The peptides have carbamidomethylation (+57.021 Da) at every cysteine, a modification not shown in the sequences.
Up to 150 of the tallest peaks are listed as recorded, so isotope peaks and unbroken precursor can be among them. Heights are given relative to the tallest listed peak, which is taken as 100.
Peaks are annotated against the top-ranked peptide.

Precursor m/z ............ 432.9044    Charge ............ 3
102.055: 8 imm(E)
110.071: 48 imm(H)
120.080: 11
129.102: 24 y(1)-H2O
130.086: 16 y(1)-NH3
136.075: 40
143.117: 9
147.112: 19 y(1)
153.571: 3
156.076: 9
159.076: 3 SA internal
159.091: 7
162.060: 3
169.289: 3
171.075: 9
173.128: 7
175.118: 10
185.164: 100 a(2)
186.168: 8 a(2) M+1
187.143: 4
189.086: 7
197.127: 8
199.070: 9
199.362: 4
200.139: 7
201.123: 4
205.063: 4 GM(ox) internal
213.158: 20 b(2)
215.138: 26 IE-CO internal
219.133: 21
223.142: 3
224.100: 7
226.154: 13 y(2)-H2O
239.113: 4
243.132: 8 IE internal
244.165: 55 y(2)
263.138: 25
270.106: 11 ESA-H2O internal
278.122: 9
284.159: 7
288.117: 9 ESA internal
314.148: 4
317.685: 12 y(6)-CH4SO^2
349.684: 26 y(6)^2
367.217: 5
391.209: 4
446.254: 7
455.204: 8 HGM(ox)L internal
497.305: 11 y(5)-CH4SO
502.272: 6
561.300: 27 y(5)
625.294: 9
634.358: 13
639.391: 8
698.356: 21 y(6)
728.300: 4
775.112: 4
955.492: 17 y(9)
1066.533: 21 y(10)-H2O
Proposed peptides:
1. VIESAVHGM(ox)LPK | near certain, 99%
Formula: C57H97N15O17S
Calculated monoisotopic mass: 1295.6908 Da
Error: +0.5 ppm
Share of listed intensity explained: 63%
Bonds covered: 6 of 11
Measured neutral mass: 1295.691 Da
Residues whose order the peaks leave open: V1-I2, S4-V6, G8-L10

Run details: Digestion protease: trypsin. The mass spectrometer used for acquisition was Q Exactive. Where isotope peaks gave a fragment's charge, it was converted to its singly charged m/z.